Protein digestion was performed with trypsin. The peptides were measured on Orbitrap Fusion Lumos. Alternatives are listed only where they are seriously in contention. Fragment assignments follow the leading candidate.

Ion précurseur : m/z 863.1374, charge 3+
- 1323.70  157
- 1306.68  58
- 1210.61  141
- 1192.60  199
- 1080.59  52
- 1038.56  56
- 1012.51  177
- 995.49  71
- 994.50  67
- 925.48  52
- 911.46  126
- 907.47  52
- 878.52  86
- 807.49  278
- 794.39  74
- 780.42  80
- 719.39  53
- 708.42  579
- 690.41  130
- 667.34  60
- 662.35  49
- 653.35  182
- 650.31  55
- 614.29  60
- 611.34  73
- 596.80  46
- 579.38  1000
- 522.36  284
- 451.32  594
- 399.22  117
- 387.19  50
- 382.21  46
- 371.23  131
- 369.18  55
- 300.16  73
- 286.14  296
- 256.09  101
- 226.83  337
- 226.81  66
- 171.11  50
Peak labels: 171.11 -> b2; 286.14 -> b3; 300.16 -> internal TPT; 371.23 -> a4; 382.21 -> internal LPGN; 387.19 -> internal LADS; 399.22 -> b4; 451.32 -> y1; 522.36 -> y2; 579.38 -> y3; 611.34 -> internal PTILAD; 614.29 -> internal PGNLMT; 650.31 -> b7-17; 667.34 -> b7; 690.41 -> y4-18; 708.42 -> y4; 780.42 -> b8; 807.49 -> y5; 878.52 -> y6; 911.46 -> b9; 994.50 -> b10-18; 995.49 -> b10-17; 1012.51 -> b10; 1080.59 -> y8; 1192.60 -> b12-18; 1210.61 -> b12; 1306.68 -> b13-17; 1323.70 -> b13
Best candidate: LGDLPGNLMTPTILADSAVEGAK[+304.2071] (99%)
PTMs: a TMTpro tag on K23
Elemental formula: C107[13C]7H192N26[15N]2O37S
Precursor mass error: +0.2 ppm
Share of listed intensity explained: 82%
Precursor neutral mass: 2586.390 Da
Residues whose order the peaks leave open: L1-G2, P5-N7, P11-T12, L14-A15, D16-S17